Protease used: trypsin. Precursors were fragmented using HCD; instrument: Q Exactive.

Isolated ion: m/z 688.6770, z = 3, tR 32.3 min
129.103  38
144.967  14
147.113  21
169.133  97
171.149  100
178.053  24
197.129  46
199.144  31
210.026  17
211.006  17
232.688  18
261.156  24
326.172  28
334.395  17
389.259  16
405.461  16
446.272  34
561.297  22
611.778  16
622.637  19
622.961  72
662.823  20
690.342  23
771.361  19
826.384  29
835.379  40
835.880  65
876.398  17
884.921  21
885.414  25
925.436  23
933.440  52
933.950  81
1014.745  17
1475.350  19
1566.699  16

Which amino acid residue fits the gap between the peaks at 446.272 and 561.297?
Spacing 115.025 -> aspartate (D), residue mass 115.027.

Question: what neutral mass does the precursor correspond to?
2063.009 Da, where the mass equals 3 times (m/z − 1.00728).

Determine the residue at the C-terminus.
Lysine, i.e. K.

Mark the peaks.
| m/z | ion |
|---|---|
| 147.113 | y1 |
| 261.156 | y2 |
| 446.272 | y4 |
| 561.297 | y5 |
| 690.342 | y6 |
| 662.823 | y11++ |
| 835.379 | y14++ |
| 884.921 | y15++ |
| 933.440 | y16++ |
| 199.144 | b2 |
| 129.103 | y1-H2O |
| 826.384 | y14-H2O++ |
| 876.398 | y15-NH3++ |
| 171.149 | a2 |
| 326.172 | internal PVE |
| 835.880 | y14++ M+1 |
| 933.950 | y16++ M+1 |

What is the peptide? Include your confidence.
VVPVESEEKDYVEDGKNK
Confidence: 99%

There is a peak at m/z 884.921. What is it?
The peak at m/z 884.921 is y15++: the last 15 residues (VESEEKDYVEDGKNK), charge 2+.